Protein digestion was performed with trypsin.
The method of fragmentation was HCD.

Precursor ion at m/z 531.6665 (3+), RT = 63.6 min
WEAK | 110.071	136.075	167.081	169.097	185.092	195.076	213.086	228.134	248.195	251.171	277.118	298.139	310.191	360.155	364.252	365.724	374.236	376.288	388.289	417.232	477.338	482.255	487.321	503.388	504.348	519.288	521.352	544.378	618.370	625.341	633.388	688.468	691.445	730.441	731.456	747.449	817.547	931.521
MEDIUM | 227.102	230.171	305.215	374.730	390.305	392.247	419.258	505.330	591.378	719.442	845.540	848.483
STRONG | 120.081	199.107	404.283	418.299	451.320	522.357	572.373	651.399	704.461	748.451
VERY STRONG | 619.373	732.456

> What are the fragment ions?
451.32: y1
522.36: y2
651.40: y3
748.45: y4
374.73: y4^2+
392.25: b1
505.33: b2
619.37: b3
732.46: b4
845.54: b5
504.35: y2-H2O
633.39: y3-H2O
730.44: y4-H2O
365.72: y4-H2O^2+
487.32: b2-H2O
364.25: a1
477.34: a2
591.38: a3
704.46: a4
817.55: a5
199.11: int(PE-CO)
227.10: int(PE)
228.13: int(LN)
298.14: int(PEA)
305.22: cleaved tag

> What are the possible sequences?
- [+304.2071]-SLNLLPEAK[+304.2071], 99%

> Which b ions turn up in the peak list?
b1, b2, b3, b4 and b5.

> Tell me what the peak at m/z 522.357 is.
m/z 522.357: y2, the last 2 residues (AK), charge 1+.

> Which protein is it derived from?
Amyloid-beta A4 precursor protein-binding family A member 2 (APBA2, Q99767), residues 283 to 291.